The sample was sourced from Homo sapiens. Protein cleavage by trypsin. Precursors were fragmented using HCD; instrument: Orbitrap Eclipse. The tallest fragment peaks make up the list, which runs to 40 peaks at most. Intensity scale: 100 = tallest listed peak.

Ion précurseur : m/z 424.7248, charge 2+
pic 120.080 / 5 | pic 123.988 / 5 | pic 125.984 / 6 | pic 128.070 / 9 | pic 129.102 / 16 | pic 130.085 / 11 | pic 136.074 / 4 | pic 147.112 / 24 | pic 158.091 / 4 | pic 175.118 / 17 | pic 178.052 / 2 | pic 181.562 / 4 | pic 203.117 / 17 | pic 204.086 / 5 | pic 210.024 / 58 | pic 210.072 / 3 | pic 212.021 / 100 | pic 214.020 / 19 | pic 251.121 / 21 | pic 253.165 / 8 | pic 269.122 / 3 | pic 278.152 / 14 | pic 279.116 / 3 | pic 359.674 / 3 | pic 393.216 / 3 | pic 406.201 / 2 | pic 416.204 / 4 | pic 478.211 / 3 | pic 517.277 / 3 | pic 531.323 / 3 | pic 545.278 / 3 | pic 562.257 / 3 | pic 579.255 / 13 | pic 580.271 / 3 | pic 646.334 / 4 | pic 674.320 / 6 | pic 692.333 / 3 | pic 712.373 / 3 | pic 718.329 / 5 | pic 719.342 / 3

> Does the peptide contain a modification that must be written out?
Negative.

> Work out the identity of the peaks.
175.12 y1 +R, 478.21 y4 +ACE, 579.26 y5 +T, 545.28 b5, 674.32 b6 +E, 158.09 y1-NH3, 718.33 y6-NH3, 359.67 y6-NH3++, 253.17 b2-NH3, 646.33 a6, 416.20 precursor-NH3++

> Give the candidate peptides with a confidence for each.
LRTACER (confidence 0.98)

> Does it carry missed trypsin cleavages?
1: after R2.

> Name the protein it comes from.
Heat shock-related 70 kDa protein 2 (HSPA2, P54652), residues 266 to 272 (other genes whose proteins hold it: 5).

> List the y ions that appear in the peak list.
y1, y4 and y5.

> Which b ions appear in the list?
b5 and b6.